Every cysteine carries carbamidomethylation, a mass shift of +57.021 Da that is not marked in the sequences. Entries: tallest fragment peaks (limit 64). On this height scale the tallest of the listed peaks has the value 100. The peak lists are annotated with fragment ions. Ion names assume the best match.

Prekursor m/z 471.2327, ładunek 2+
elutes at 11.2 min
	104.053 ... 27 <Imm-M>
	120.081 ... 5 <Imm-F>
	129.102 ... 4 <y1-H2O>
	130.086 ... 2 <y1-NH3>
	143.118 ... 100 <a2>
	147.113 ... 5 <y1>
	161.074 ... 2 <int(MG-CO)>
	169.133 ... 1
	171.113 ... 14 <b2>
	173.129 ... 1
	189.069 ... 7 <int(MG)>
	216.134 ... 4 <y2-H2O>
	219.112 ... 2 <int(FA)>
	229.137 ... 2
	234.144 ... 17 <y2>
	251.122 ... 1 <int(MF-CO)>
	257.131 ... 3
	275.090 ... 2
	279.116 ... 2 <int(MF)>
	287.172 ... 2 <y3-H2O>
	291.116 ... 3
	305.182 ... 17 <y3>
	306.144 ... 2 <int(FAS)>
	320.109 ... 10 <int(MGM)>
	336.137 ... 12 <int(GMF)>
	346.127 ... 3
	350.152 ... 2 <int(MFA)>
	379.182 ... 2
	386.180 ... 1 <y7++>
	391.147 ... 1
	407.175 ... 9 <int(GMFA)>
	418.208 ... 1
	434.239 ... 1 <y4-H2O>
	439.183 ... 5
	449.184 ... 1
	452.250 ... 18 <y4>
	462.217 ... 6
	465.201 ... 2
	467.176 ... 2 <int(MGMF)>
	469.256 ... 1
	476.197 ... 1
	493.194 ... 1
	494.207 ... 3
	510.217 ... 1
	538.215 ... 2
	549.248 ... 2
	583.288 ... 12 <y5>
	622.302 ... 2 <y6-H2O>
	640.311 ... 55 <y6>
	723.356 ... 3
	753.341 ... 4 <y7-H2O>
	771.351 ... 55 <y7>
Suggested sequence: GIMGMFASK 99%
Modifications: none; Calculated mass: 940.4510 Da; Bond coverage: 7 of 8; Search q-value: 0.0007

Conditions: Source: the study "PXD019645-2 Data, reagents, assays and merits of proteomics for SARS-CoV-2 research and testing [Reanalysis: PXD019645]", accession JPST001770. The proteins had been digested by trypsin. Spectra from Orbitrap Fusion Lumos.